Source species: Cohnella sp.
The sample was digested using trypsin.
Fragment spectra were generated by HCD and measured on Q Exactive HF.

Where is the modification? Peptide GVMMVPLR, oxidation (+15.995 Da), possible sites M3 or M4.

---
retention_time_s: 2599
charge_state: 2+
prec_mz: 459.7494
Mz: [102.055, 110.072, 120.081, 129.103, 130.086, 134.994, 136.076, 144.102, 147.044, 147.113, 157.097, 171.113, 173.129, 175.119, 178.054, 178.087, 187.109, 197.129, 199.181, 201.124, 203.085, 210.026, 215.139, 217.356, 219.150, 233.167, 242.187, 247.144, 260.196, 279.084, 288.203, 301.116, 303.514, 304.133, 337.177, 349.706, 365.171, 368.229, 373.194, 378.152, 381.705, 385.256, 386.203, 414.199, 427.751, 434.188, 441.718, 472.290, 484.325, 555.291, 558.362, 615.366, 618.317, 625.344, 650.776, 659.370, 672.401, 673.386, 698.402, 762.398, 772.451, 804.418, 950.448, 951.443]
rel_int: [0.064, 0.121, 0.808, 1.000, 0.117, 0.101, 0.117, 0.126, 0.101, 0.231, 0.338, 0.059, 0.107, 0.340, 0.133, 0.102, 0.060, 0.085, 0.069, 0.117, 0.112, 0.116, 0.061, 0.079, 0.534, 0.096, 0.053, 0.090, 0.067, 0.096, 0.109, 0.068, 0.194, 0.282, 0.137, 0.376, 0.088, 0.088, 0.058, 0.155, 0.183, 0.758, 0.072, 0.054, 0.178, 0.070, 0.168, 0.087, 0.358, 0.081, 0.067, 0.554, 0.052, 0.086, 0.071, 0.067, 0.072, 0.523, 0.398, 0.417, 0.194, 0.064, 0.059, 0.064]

The modification sits at M3, so the peptide is GVM(+15.99)MVPLR. The modification must be on M3, not on M4, to fit b3+ at 304.133 and y5+ at 615.366.

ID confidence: 0.99
Peak assignments: a2+ = 129.10, b2+ = 157.10, y1+ = 175.12, y2+ = 288.20, b3+ = 304.13, y6-CH4SO++ = 349.71, y3-NH3+ = 368.23, y6-NH3++ = 373.19, VM(+15.99)M internal = 378.15, y6++ = 381.71, y3+ = 385.26, precursor-CH4SO++ = 427.75, y4+ = 484.33, y5+ = 615.37, y6-CH4SO+ = 698.40, y6+ = 762.40